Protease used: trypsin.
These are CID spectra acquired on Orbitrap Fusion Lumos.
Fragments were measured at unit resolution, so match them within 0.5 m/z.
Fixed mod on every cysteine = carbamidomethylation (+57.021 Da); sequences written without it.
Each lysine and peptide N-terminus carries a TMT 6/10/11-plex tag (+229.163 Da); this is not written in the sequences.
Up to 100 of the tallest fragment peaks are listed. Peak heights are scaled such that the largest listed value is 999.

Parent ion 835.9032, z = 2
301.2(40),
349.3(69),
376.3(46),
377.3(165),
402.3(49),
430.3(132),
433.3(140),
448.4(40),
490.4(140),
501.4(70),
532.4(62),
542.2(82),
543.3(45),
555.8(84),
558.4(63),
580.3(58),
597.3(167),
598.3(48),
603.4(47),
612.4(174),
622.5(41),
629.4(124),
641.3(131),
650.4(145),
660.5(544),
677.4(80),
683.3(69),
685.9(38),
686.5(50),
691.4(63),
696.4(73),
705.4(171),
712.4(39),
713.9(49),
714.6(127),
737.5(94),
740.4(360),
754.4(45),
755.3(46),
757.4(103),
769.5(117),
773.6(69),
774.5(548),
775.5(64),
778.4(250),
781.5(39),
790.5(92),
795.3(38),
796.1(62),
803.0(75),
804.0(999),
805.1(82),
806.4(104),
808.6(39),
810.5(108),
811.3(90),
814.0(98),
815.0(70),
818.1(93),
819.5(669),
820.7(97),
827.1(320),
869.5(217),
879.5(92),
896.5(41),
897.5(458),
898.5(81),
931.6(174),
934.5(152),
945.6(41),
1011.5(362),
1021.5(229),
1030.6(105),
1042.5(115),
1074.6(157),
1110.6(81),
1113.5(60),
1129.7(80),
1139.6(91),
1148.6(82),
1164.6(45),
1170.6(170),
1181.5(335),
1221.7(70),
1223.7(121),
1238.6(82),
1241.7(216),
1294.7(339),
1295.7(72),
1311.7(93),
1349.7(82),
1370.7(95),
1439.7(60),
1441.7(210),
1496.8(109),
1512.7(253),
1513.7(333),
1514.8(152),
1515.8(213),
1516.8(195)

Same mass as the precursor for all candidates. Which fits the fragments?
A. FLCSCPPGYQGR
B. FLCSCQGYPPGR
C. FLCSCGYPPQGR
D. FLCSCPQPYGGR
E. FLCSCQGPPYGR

Pick A, FLCSCPPGYQGR. The b and y ion matches total 16 for A, 12 for B, 13 for C, 13 for D and 12 for E.

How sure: 0.99
Labelled peaks:
ion	m/z
a1	349.3
b1	377.3
b2	490.4
y5	580.3
a3	622.5
b3	650.4
y6	677.4
b4	737.5
y7	774.5
y7 M+1	775.5
p-H2O^2+	827.1
a5	869.5
b5-H2O	879.5
b5	897.5
b5 M+1	898.5
y8	934.5
y9	1021.5
b8	1148.6
y10-NH3	1164.6
y10	1181.5
y11	1294.7
y11 M+1	1295.7
b9	1311.7
b10	1439.7
b11	1496.8